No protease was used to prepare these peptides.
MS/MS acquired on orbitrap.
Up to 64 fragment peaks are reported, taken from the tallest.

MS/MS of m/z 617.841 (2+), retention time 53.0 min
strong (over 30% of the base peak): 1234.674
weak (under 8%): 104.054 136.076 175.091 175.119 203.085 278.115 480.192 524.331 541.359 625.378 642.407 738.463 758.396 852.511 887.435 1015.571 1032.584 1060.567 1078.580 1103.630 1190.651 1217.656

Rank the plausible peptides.
MAYNITPLRR 99%

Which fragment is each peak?
175.119 y1; 541.359 y4; 642.407 y5; 1032.584 y8; 1103.630 y9; 203.085 b2; 480.192 b4; 1060.567 b9; 524.331 y4-NH3; 625.378 y5-NH3; 738.463 y6-NH3; 852.511 y7-NH3; 1015.571 y8-NH3; 887.435 b8-NH3; 175.091 a2; 1234.674 p; 104.054 M immonium; 136.076 Y immonium